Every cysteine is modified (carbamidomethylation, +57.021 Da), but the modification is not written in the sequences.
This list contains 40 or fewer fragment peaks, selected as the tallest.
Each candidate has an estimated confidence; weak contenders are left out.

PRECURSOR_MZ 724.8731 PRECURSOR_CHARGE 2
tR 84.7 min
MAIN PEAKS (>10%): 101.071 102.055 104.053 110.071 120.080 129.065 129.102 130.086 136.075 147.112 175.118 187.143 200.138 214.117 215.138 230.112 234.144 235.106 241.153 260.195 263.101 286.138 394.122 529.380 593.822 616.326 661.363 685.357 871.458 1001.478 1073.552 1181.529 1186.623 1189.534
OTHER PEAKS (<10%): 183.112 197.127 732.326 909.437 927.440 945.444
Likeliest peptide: DFLGDEQDRIIK
P(correct): 90%
PTMs: none | Chemical formula: C63H101N17O22 | Precursor mass error: +0.6 ppm | Explained intensity: 50% | Bond coverage: 5 of 11 | Protein: Envoplakin a (evpla, A0A671YGU6) | Precursor neutral mass: 1447.732 Da
Peak assignments: 235.106 a2+; 263.101 b2+; 1073.552 y9+; 147.112 y1+; 129.102 y1-H2O+; 120.080 imm. F; 130.086 y1-NH3+; 101.071 imm. Q; 593.822 y10++; 102.055 imm. E; 1189.534 b10+; 260.195 y2+; 529.380 y4+; 286.138 internal LGD

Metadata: Source organism: Sparus aurata. Sample conditions: material: skin mucus; treatment: hypoxia. Protease for the digest: trypsin. Acquired on Q Exactive.